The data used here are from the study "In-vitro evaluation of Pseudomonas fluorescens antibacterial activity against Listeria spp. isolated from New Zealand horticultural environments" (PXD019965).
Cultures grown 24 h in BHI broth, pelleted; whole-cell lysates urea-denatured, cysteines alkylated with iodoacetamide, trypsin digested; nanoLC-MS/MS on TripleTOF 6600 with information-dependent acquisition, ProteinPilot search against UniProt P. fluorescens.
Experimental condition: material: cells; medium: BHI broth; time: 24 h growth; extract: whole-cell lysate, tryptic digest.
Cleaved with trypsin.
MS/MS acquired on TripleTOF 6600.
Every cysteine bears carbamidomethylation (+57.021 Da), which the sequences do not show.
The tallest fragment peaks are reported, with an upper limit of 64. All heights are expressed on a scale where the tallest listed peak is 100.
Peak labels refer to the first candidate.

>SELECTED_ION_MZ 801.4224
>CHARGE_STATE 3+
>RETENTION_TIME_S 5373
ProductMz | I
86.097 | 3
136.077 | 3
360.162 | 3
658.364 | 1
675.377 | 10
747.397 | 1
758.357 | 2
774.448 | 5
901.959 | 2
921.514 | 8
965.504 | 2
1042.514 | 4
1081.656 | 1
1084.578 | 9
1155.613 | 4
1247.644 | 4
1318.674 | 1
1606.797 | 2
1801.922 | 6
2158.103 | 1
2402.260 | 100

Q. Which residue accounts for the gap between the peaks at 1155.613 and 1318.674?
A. Measured gap 163.061 versus residue mass 163.063: a match to tyrosine (Y).

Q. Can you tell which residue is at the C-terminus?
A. Arginine, R.

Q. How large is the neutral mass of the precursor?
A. Taking the proton mass 1.00728 off the m/z and then multiplying by 3 gives 2401.245 Da.

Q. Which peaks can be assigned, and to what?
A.
mz,ion
675.377,y(6)
774.448,y(7) +V
921.514,y(8) +F
1084.578,y(9) +Y
1247.644,y(10) +Y
1801.922,y(16)
965.504,y(17)++ +K
2158.103,y(19) +DL
360.162,b(3) +MLD
1042.514,b(10)
1155.613,b(11) +L
1318.674,b(12) +Y
658.364,y(6)-NH3
86.097,immonium L/I
136.077,immonium Y

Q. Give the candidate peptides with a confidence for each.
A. MLDLKPADGTLYYFVGSDKLR
Assignment confidence: confident

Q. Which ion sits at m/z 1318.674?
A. m/z 1318.674 is due to b(12), that is, the first 12 residues (MLDLKPADGTLY), charge 1+.